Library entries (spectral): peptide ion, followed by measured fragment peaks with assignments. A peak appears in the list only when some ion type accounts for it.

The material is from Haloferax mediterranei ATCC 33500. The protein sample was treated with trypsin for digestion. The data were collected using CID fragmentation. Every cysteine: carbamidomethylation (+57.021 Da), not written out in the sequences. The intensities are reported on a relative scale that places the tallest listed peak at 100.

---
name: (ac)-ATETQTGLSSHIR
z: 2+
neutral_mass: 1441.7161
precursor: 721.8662
peak_list:
  175.117: 22  # y(1)
  288.199: 25  # y(2)
  326.132: 75  # b(3)-H2O
  344.144: 26  # b(3)
  427.183: 23  # b(4)-H2O
  512.292: 25  # y(4)
  550.296: 11  # y(10)^2+
  599.328: 32  # y(5)
  614.817: 78  # y(11)^2+
  656.822: 27  # y(12)-NH3^2+
  665.337: 74  # y(12)^2+
  712.405: 18  # y(6)
  712.854: 100  # p-H2O^2+
  713.304: 13  # b(7)-H2O
  769.431: 58  # y(7)
  870.474: 79  # y(8)
  998.533: 35  # y(9)
  1099.577: 24  # y(10)
Estimated probability: 0.99